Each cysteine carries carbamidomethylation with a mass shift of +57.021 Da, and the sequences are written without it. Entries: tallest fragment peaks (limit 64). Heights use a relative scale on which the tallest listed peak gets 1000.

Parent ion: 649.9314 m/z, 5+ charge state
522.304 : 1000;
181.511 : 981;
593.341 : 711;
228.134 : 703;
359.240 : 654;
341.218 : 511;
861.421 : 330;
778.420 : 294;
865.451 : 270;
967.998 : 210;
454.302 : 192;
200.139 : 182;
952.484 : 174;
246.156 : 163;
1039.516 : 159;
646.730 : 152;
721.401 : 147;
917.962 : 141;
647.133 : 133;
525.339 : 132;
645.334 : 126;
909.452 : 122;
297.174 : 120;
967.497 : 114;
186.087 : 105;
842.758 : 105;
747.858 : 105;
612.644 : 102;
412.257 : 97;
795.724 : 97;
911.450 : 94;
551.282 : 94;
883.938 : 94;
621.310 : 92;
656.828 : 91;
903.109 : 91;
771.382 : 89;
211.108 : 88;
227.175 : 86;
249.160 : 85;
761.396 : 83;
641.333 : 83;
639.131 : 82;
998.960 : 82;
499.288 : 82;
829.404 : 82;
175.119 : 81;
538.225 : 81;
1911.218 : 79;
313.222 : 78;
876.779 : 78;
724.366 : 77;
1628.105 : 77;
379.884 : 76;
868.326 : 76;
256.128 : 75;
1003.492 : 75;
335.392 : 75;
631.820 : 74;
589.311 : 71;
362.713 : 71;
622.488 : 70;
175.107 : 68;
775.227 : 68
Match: INILASNTDSANTDKYLVATTSSSGQAYIAR, high
Modifications: none; Chemical formula: C138H225N39O51; Precursor error: -0.2 ppm; Bond coverage: 18 of 30; Precursor neutral mass: 3244.621 Da
Fragment assignments:
175.12  y1
186.09  int AN
200.14  a2
211.11  b2-NH3
227.18  int IL
228.13  b2
246.16  y2
297.17  y5²⁺
313.22  a3
341.22  b3
359.24  y3
412.26  int NILA
454.30  b4
522.30  y4
525.34  b5
593.34  y5
621.31  y12²⁺
656.83  y13²⁺
721.40  y6
761.40  y7-NH3
771.38  b15-NH3²⁺
778.42  y7
861.42  b16²⁺
865.45  y8
909.45  b17-NH3²⁺
917.96  b17²⁺
952.48  y9
967.50  b18²⁺
968.00  b18²⁺ M+1
1039.52  y10

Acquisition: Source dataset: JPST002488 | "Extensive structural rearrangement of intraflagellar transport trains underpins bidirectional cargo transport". Taxon: Chlamydomonas reinhardtii. Sample conditions: strain: CC-4422 (dhc1b-3, mt+); genotype: dhc1b-3 temperature-sensitive dynein-2 heavy chain mutant; material: cilia; treatment: 34 °C for 10 hours, in situ DSSO cross-linking; medium: Tris-acetate-phosphate (TAP); extract: DSSO cross-linked peptides, size exclusion chromatography fraction; fraction: SEC A4. The proteins were cleaved with trypsin. Instrument | Orbitrap Eclipse.